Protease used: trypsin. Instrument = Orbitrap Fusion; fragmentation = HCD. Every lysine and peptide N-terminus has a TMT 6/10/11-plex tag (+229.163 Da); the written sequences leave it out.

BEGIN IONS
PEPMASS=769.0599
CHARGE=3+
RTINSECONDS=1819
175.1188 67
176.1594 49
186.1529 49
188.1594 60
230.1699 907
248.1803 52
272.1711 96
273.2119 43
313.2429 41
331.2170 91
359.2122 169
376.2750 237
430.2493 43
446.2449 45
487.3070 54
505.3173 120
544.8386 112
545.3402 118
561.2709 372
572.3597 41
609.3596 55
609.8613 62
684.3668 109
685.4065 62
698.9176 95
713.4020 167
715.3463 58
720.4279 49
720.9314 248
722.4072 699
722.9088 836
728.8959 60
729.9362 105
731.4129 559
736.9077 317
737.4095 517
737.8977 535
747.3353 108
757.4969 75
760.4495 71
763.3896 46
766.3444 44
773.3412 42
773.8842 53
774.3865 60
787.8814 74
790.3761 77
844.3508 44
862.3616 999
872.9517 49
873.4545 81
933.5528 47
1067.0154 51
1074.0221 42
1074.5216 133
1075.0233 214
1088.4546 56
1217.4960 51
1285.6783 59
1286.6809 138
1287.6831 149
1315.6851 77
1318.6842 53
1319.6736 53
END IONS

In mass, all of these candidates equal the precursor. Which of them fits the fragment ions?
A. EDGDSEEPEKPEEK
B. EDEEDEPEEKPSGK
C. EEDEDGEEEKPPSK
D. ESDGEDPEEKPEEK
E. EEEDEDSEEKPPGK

The peptide is ESDGEDPEEKPEEK (D). The number of matched b and y ions is 11 for A, 2 for B, 3 for C, 15 for D and 3 for E.

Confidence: 99%
Fragment annotation: 376.28 is y1, 505.32 is y2, 731.41 is y4, 544.84 is y5++, 609.36 is y6++, 722.41 is y8++, 872.95 is y11++, 359.21 is b1, 446.24 is b2, 561.27 is b3, 747.34 is b5, 862.36 is b6, 1088.45 is b8, 1217.50 is b9, 787.88 is b10++, 487.31 is y2-H2O, 713.40 is y4-H2O, 844.35 is b6-H2O, 331.22 is a1, 763.39 is precursor-NH3+++, 230.17 is whole tag, 545.34 is y5++ 13C, 609.86 is y6++ 13C, 722.91 is y8++ 13C, 873.45 is y11++ 13C